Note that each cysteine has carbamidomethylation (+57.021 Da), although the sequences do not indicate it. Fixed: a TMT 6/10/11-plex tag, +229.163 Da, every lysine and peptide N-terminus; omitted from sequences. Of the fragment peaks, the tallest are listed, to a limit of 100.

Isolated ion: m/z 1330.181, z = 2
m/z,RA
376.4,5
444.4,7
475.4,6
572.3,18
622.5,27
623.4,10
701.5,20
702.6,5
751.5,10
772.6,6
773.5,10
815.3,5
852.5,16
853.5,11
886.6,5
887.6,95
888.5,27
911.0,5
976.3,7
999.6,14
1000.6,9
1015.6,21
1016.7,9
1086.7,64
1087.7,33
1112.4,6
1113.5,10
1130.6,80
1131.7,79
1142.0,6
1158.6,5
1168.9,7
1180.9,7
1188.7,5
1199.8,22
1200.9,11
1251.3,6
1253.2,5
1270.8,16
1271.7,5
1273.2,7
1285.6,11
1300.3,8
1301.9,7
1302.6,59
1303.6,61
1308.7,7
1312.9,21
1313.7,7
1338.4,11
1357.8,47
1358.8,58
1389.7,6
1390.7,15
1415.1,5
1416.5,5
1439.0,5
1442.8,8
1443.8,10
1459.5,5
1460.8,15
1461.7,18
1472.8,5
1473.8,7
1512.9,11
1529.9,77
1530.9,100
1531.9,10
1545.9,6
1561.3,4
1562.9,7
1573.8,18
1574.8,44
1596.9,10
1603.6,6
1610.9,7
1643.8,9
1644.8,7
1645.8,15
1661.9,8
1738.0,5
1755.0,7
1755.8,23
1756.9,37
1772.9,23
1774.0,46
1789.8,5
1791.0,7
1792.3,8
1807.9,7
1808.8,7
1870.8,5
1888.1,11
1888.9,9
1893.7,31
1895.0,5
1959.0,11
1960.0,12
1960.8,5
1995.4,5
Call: TIQEADQDGDSAISFTEFVK
Estimated probability: 0.99
Also possible: none
PTMs: only the fixed ones | Formula: C111[13C]8H185N25[15N]2O41 | Theoretical neutral mass: 2658.3430 Da | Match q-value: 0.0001 | Protein match: Calcineurin B homologous protein 1 (CHP1, Q99653)
Interpreted peaks: y(1)+ at 376.4, b(2)+ at 444.4, y(2)+ at 475.4, b(3)+ at 572.3, y(3)+ at 622.5, y(3)+ isotope at 623.4, b(4)+ at 701.5, b(4)+ isotope at 702.6, y(4)+ at 751.5, b(5)+ at 772.6, y(5)+ at 852.5, y(5)+ isotope at 853.5, b(6)+ at 887.6, b(6)+ isotope at 888.5, y(6)+ at 999.6, y(6)+ isotope at 1000.6, b(7)+ at 1015.6, b(7)+ isotope at 1016.7, y(7)+ at 1086.7, y(7)+ isotope at 1087.7, b(8)-H2O+ at 1112.4, b(8)-NH3+ at 1113.5, b(8)+ at 1130.6, y(8)+ at 1199.8, y(8)+ isotope at 1200.9, y(9)+ at 1270.8, y(9)+ isotope at 1271.7, b(10)-NH3+ at 1285.6, b(10)+ at 1302.6, y(10)+ at 1357.8, b(11)+ at 1389.7, b(12)-H2O+ at 1442.8, b(12)+ at 1460.8, y(11)+ at 1472.8, y(12)-NH3+ at 1512.9, y(12)+ at 1529.9, a(13)+ at 1545.9, b(13)+ at 1573.8, b(14)-NH3+ at 1643.8, y(14)-H2O+ at 1755.0, y(14)-NH3+ at 1755.8, y(14)+ at 1772.9, b(15)-H2O+ at 1789.8, b(15)-NH3+ at 1791.0, b(15)+ at 1807.9, b(15)+ isotope at 1808.8, y(15)-NH3+ at 1870.8, y(15)+ at 1888.1, y(15)+ isotope at 1888.9, y(16)+ at 1959.0, y(16)+ isotope at 1960.0

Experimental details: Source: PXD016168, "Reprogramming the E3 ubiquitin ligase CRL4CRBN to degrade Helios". The sample comes from Homo sapiens. Digest: trypsin. Spectra were recorded on Orbitrap Fusion Lumos using CID fragmentation. MS2 resolution: low (0.5 m/z tolerance).